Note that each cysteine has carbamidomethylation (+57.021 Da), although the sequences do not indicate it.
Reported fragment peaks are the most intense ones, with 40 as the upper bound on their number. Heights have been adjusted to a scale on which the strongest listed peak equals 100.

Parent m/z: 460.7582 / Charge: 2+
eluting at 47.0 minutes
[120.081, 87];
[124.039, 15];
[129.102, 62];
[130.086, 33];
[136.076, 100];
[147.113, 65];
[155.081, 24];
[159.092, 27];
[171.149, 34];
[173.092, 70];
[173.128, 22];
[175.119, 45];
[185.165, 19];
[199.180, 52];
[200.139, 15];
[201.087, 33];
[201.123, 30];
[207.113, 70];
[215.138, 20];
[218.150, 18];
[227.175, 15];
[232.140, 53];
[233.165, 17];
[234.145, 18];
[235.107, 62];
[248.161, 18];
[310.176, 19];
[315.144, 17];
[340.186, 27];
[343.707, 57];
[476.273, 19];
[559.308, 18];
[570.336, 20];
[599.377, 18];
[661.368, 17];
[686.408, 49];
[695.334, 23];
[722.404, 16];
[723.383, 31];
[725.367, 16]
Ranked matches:
1. AYPLEVTK | 95%
Modifications: none | Chemical formula: C43H69N9O13 | Bond coverage: 4 of 7 | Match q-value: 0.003 | Protein's organism: Homo sapiens | Observed mass: 919.502 Da | Residues the ladder does not order: A1-Y2, P3-L4, E5-V6
Matched peaks:
ion	m/z
y1-H2O	129.102
y1-NH3	130.086
imm(Y)	136.076
y1	147.113
a2	207.113
b2	235.107
y2	248.161
PLE internal	340.186
y6++	343.707
y4	476.273
y6	686.408

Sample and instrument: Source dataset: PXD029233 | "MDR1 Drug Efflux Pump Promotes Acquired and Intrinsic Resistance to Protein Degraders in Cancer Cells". Sample origin: Homo sapiens. Sample conditions: strain: SUM159; material: cancer cells; resistance: MZ1-resistant; extract: total proteome. Peptides were generated by digestion with trypsin. Fragmentation type: HCD.